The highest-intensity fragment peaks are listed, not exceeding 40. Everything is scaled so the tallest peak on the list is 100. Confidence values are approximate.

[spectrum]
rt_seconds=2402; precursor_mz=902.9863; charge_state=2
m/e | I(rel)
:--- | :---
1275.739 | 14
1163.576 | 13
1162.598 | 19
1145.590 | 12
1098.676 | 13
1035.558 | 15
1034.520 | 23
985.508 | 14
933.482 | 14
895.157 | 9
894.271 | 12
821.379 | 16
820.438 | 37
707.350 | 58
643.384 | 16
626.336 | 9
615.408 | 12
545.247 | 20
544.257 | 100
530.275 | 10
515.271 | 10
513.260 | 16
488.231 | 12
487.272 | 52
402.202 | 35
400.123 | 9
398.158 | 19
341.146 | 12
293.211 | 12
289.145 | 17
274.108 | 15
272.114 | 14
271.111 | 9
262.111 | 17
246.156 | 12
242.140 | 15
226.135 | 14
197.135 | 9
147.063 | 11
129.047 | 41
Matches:
  KC[Carbamidomethyl]LQIQTLLYGPQDK (prob. 60%)
Matched peaks: 1162.598 is y10; 530.275 is b4; 402.202 is y7-NH3++; 1145.590 is y10-NH3; 626.336 is b5-NH3

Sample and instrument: Recorded for this sample: run type: standard. Fragmentation: HCD. The peptides are synthetic standards.